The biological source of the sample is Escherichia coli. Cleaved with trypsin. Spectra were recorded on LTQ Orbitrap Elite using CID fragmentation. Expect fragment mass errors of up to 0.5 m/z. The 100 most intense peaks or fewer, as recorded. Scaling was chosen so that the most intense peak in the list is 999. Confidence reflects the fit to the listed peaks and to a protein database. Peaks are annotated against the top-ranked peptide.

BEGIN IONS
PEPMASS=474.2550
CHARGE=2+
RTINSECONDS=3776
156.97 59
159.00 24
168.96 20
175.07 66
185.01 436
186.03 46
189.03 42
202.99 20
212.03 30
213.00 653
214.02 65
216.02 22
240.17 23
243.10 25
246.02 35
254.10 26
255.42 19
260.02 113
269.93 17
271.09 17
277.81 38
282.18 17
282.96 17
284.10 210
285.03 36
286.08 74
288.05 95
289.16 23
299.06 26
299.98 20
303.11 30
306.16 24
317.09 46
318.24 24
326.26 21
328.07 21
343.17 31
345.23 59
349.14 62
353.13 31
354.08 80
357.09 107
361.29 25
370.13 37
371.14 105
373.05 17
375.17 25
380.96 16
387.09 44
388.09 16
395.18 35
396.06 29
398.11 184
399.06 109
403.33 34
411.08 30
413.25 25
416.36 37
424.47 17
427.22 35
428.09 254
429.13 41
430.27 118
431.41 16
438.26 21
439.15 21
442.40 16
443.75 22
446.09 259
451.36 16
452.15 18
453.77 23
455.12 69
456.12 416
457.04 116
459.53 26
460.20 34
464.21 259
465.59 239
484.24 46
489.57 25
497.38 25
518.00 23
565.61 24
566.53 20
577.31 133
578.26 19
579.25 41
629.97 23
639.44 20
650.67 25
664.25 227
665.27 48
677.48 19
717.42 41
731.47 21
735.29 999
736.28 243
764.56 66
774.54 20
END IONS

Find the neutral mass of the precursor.
946.495 Da, obtained as 2 × (m/z − 1.00728).

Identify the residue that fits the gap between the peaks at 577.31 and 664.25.
The residue matching the gap of 86.94 is serine (S), residue mass 87.03.

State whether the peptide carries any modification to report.
No, none.

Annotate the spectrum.
175.07 y1, 349.14 y3, 464.21 y4, 577.31 y5, 664.25 y6, 735.29 y7, 213.00 b2, 284.10 b3, 371.14 b4, 484.24 b5, 260.02 y2-H2O, 446.09 y4-H2O, 353.13 b4-H2O, 185.01 a2, 578.26 y5 isotope, 665.27 y6 isotope, 736.28 y7 isotope

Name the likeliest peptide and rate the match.
VLASLDACR
P(correct): 99%

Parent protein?
Adenosine deaminase (add, Q8X661), residues 69 to 77.

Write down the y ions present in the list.
y1, y3, y4, y5, y6 and y7.

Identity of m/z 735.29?
The signal at m/z 735.29 is annotated y7: the last 7 residues (ASLDACR), charge 1+.